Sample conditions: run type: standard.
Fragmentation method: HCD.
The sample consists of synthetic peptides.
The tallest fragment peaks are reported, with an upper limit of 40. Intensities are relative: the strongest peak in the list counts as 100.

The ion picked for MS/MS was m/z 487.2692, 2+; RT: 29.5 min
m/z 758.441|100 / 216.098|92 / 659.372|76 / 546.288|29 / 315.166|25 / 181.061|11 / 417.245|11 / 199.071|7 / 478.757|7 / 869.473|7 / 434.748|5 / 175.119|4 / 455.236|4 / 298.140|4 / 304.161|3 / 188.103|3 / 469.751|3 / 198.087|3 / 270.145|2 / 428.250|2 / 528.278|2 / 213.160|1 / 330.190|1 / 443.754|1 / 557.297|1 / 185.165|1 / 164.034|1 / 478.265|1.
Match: SQVLELER (prob. 99%)
Mods: none; Elemental formula: C41H72N12O15; Calculated mass: 972.5240 Da; Share of listed intensity explained: 95%; Cleavages seen: 7 of 7; Order not shown by the fragments: none
Interpreted peaks: y1+ (175.119), internal VL-CO (185.165), a2+ (188.103), b2-H2O+ (198.087), b2-NH3+ (199.071), internal VL (213.160), b2+ (216.098), b3-NH3+ (298.140), y2+ (304.161), b3+ (315.166), y5++ (330.190), y3+ (417.245), b4+ (428.250), y7-H2O++ (434.748), y7++ (443.754), parent-H2O++ (478.265), parent-NH3++ (478.757), y4-H2O+ (528.278), y4+ (546.288), b5+ (557.297), y5+ (659.372), y6+ (758.441), y7-NH3+ (869.473)